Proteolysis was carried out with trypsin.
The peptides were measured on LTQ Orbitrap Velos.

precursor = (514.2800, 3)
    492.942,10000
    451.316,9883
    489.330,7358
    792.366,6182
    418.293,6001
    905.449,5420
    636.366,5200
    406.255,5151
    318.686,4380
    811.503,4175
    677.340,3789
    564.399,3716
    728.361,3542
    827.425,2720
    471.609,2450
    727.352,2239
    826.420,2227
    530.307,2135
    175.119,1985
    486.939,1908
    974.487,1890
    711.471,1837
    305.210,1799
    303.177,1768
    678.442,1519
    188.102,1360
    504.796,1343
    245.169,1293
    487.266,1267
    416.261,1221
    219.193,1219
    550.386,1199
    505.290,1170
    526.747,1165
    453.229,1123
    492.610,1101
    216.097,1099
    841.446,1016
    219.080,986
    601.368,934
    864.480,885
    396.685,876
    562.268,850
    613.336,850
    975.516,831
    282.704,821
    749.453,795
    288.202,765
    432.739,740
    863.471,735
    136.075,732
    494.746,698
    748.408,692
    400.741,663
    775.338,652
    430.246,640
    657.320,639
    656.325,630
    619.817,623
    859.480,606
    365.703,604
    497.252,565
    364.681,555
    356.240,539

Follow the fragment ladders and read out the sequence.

The precursor ion at m/z 514.2800 carries charge 3+, so its neutral mass is 1539.818 Da.

y ions in order from the C-terminus, measured from water plus a proton (19.018):
y1 175.119: +156.101 = R
y2 303.177: +128.058 = Q
y3 416.261: +113.084 = L/I
y4 530.307: +114.046 = N
y5 677.340: +147.033 = M(+15.99)
y6 792.366: +115.026 = D
y7 905.449: +113.083 = L/I
Going from the last y ion to the whole peptide (MH+): 635.38 = a stretch of undetermined residues

b-ion series, N-terminus onward, starting at 1.007 (a proton):
b1 418.293: +417.286 = L/I with the terminal +304.21
b2 489.330: +71.037 = A
b3 636.366: +147.036 = M(+15.99)
b4 749.453: +113.087 = L/I
b5 864.480: +115.027 = D

The spectrum is assigned to (itraq8)-IAM(ox)LDM(ox)NLQR, calculated mass 1539.806 Da. The ladders do not distinguish L from I.

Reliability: 90%
Peak labels:
- y1, 175.119
- y2, 303.177
- y3, 416.261
- y4, 530.307
- y5, 677.340
- y6, 792.366
- y6++, 396.685
- y7, 905.449
- y7++, 453.229
- y8++, 526.747
- y9++, 562.268
- b1, 418.293
- b2, 489.330
- b3, 636.366
- b4, 749.453
- b5, 864.480
- y6-NH3, 775.338
- y8-CH4SO++, 494.746
- p-CH4SO+++, 492.942
- cleaved tag, 305.210